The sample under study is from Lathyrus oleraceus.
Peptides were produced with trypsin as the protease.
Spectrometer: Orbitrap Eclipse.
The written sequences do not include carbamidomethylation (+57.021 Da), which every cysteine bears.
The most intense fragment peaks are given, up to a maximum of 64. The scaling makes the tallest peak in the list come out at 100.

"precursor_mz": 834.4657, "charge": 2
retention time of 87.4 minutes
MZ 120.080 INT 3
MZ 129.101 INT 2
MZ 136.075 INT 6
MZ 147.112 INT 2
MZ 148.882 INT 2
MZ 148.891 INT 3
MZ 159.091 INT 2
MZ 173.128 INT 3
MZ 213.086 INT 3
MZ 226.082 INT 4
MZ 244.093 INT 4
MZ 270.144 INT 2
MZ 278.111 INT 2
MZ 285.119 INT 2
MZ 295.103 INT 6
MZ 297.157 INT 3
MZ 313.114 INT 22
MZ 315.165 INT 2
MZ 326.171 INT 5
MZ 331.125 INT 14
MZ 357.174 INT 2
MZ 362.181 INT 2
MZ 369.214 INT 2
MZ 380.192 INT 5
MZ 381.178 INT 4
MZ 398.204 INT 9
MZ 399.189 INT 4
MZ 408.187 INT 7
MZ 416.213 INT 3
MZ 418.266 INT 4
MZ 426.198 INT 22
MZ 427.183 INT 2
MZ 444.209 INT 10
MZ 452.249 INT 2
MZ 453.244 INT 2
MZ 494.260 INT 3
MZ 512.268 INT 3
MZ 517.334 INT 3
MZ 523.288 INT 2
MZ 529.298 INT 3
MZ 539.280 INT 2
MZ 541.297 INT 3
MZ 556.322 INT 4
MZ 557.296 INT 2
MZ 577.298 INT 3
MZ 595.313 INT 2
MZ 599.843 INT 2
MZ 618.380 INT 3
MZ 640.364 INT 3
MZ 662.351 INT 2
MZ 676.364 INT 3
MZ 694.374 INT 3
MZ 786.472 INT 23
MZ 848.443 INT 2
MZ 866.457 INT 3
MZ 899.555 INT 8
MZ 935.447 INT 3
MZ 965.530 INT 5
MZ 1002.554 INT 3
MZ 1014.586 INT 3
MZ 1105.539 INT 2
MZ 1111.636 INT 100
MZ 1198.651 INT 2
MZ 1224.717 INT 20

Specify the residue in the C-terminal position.
K, lysine.

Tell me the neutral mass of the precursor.
Computed: 1666.917 Da. Method: (m/z − 1.00728) × 2.

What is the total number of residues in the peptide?
The peptide has 16 residues.

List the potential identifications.
ENSILPDIPATVTAVK
Probability: 0.99
Close rivals: none found

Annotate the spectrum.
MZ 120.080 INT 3 unknown
MZ 129.101 INT 2 y1-H2O
MZ 136.075 INT 6 unknown
MZ 147.112 INT 2 y1
MZ 148.882 INT 2 unknown
MZ 148.891 INT 3 unknown
MZ 159.091 INT 2 unknown
MZ 173.128 INT 3 unknown
MZ 213.086 INT 3 internal PD
MZ 226.082 INT 4 b2-H2O
MZ 244.093 INT 4 b2
MZ 270.144 INT 2 internal PAT
MZ 278.111 INT 2 unknown
MZ 285.119 INT 2 unknown
MZ 295.103 INT 6 unknown
MZ 297.157 INT 3 internal NSI-H2O
MZ 313.114 INT 22 b3-H2O
MZ 315.165 INT 2 internal NSI
MZ 326.171 INT 5 internal LPD
MZ 331.125 INT 14 b3
MZ 357.174 INT 2 unknown
MZ 362.181 INT 2 unknown
MZ 369.214 INT 2 internal PATV
MZ 380.192 INT 5 unknown
MZ 381.178 INT 4 unknown
MZ 398.204 INT 9 unknown
MZ 399.189 INT 4 unknown
MZ 408.187 INT 7 unknown
MZ 416.213 INT 3 a4
MZ 418.266 INT 4 y4
MZ 426.198 INT 22 b4-H2O
MZ 427.183 INT 2 b4-NH3
MZ 444.209 INT 10 b4
MZ 452.249 INT 2 unknown
MZ 453.244 INT 2 unknown
MZ 494.260 INT 3 internal PDIPA
MZ 512.268 INT 3 unknown
MZ 517.334 INT 3 y5
MZ 523.288 INT 2 unknown
MZ 529.298 INT 3 a5
MZ 539.280 INT 2 b5-H2O
MZ 541.297 INT 3 internal PATVTA
MZ 556.322 INT 4 y11 2+
MZ 557.296 INT 2 b5
MZ 577.298 INT 3 unknown
MZ 595.313 INT 2 unknown
MZ 599.843 INT 2 unknown
MZ 618.380 INT 3 y6
MZ 640.364 INT 3 unknown
MZ 662.351 INT 2 unknown
MZ 676.364 INT 3 unknown
MZ 694.374 INT 3 unknown
MZ 786.472 INT 23 y8
MZ 848.443 INT 2 unknown
MZ 866.457 INT 3 unknown
MZ 899.555 INT 8 y9
MZ 935.447 INT 3 unknown
MZ 965.530 INT 5 unknown
MZ 1002.554 INT 3 unknown
MZ 1014.586 INT 3 y10
MZ 1105.539 INT 2 unknown
MZ 1111.636 INT 100 y11
MZ 1198.651 INT 2 unknown
MZ 1224.717 INT 20 y12

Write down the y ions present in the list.
y1, y4, y5, y6, y8, y9, y10, y11 and y12.

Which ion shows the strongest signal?
mz=1111.636; ion=y11; description=the last 11 residues (PDIPATVTAVK), charge 1+